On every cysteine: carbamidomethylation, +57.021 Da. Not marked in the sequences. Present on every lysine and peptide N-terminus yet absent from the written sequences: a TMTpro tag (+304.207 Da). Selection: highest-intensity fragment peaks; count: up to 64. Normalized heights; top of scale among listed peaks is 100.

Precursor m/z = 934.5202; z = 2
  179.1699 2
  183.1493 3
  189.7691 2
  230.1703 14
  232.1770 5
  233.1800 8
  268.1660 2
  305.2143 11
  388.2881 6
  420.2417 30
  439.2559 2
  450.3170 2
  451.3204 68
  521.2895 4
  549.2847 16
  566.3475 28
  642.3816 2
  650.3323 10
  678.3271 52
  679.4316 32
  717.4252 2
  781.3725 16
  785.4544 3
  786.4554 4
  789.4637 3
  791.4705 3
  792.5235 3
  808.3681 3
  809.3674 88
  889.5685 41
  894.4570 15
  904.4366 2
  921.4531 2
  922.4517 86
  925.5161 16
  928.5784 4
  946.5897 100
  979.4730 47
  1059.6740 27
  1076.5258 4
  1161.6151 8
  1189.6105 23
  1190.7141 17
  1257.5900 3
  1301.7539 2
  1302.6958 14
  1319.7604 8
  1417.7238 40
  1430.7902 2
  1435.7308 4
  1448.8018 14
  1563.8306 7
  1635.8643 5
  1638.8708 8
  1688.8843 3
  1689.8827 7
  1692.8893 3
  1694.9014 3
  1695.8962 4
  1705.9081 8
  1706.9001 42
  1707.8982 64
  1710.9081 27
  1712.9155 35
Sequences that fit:
* DEEMIGPILDK [99%]
Modified residues: only the fixed ones
Precursor mass error: +0.0 ppm
Share of listed intensity explained: 74%
Cleavages seen: 10 of 10
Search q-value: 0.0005
Source protein: Obg-like ATPase 1 (Ola1, Q9CZ30)
Residues: 156-166
Protein's organism: Mus musculus
Precursor neutral mass: 1867.026 Da
Order not fixed by the main ion series: none
Labelled peaks: y1 at 451.3204 | y2 at 566.3475 | y3 at 679.4316 | y4 at 792.5235 | y5 at 889.5685 | y6 at 946.5897 | y7 at 1059.6740 | y8 at 1190.7141 | y9 at 1319.7604 | y10 at 1448.8018 | b1 at 420.2417 | b2 at 549.2847 | b3 at 678.3271 | b4 at 809.3674 | b5 at 922.4517 | b6 at 979.4730 | b7 at 1076.5258 | b8 at 1189.6105 | b9 at 1302.6958 | b10 at 1417.7238 | y6-H2O at 928.5784 | y9-H2O at 1301.7539 | y10-H2O at 1430.7902 | b5-H2O at 904.4366 | a2 at 521.2895 | a3 at 650.3323 | a4 at 781.3725 | a5 at 894.4570 | a8 at 1161.6151 | p-H2O^2+ at 925.5161 | int. IGP at 268.1660 | int. PILD at 439.2559 | intact tag at 305.2143

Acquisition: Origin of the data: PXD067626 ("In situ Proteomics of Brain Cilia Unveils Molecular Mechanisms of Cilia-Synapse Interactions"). The material is from Mus musculus. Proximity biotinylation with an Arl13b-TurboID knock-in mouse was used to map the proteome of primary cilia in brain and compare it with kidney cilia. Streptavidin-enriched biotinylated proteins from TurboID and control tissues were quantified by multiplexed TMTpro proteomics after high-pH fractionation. The sample: extract: streptavidin-enriched biotinylated proteins; fraction: fraction 4. Proteins were proteolysed with trypsin. Fragmentation = HCD.